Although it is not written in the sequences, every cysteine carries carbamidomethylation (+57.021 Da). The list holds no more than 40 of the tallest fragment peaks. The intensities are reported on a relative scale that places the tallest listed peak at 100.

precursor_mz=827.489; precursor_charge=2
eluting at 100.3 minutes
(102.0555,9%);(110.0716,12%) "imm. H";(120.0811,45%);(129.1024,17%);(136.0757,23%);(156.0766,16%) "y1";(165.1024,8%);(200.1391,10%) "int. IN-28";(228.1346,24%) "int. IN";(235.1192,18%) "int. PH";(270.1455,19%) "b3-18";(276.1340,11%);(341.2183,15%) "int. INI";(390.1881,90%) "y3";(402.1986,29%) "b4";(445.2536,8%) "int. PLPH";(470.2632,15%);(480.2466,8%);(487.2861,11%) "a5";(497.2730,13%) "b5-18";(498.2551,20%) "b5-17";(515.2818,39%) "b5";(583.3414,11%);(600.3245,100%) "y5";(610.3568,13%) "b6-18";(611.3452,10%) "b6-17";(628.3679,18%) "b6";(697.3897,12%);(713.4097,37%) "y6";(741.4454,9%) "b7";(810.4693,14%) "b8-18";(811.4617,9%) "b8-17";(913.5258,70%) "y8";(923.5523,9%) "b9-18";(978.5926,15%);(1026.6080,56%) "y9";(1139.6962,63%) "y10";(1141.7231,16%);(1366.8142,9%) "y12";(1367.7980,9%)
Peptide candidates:
#1 SSINILLSLLPLPHH (confidence 0.99)
Modifications: none
Calculated mass: 1652.9614 Da
Share of listed intensity explained: 79%
Backbone bonds with an ion: 9 of 14
Order taken from the database: S1-I3, S8-L9, P11-L12, P13-H14

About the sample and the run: Sample species: Homo sapiens. Sample details: strain: Jurkat; extract: K-GG peptide immunoprecipitation; method: SILAC triple labelling (light/medium/heavy), basic reversed-phase fractionation; fraction: basic reversed-phase fraction 8. Fragmentation used: HCD.